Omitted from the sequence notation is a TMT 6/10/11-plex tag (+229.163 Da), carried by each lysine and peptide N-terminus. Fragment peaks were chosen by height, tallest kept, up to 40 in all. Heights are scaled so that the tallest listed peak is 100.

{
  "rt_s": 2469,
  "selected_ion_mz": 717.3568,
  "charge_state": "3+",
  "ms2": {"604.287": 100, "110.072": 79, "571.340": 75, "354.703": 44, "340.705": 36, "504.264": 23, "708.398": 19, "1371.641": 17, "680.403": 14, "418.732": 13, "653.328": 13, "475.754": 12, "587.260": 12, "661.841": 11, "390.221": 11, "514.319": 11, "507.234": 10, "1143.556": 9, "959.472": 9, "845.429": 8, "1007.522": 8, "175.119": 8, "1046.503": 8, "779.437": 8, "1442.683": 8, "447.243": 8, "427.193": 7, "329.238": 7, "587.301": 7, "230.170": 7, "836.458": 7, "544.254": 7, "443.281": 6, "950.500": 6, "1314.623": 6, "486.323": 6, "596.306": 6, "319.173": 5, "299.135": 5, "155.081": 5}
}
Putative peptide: VNAGHAGGGGPSNQLPGMSGR
ID confidence: 99%
Modified residues: only the fixed ones
Monoisotopic mass: 2149.0650 Da
Error: -7.6 ppm
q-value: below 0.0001
Observed mass: 2149.049 Da
Residues whose order the peaks leave open: Q14-L15, G17-M18, S19-G20
Marked peaks: 175.119 -> y1+; 319.173 -> y3+; 507.234 -> y5+; 604.287 -> y6+; 845.429 -> y8+; 959.472 -> y9+; 1046.503 -> y10+; 1143.556 -> y11+; 1314.623 -> y14+; 1371.641 -> y15+; 1442.683 -> y16+; 329.238 -> b1+; 443.281 -> b2+; 514.319 -> b3+; 571.340 -> b4+; 708.398 -> b5+; 354.703 -> b5++; 779.437 -> b6+; 390.221 -> b6++; 836.458 -> b7+; 418.732 -> b7++; 447.243 -> b8++; 950.500 -> b9+; 475.754 -> b9++; 1007.522 -> b10+; 504.264 -> b10++; 596.306 -> b12++; 653.328 -> b13++; 587.260 -> y6-NH3+; 587.301 -> b12-H2O++; 486.323 -> a3+; 680.403 -> a5+; 155.081 -> int. GP; 299.135 -> int. PSN; 427.193 -> int. PSNQ; 110.072 -> Imm-H; 230.170 -> intact tag

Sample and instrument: The sample was taken from Equus caballus. Sample details: strain: Warmblood; material: gluteus medius muscle; mixed groups: myofibrillar myopathy and control horses in one TMT10 set; extract: RIPA buffer protein extract, tryptic peptides. Cleaved with trypsin. Acquisition instrument: Q Exactive HF.